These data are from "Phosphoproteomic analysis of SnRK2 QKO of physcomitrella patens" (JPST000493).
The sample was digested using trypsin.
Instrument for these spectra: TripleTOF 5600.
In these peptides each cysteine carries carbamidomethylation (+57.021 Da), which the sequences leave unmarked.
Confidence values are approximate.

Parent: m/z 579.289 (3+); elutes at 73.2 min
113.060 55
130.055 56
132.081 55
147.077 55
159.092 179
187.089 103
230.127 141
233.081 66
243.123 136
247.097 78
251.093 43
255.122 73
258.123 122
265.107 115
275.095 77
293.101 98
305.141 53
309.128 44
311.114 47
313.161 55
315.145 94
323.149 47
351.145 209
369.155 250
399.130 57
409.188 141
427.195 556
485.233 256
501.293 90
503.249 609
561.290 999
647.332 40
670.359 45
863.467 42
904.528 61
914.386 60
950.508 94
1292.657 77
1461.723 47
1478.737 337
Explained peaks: 863.467 -> y7, 950.508 -> y8, 1292.657 -> y11, 1478.737 -> y12, 258.123 -> b2, 230.127 -> a2, 159.092 -> imm(W)
ID: AWWNDISSRPTFQK
Confidence: tentative
Competing matches: -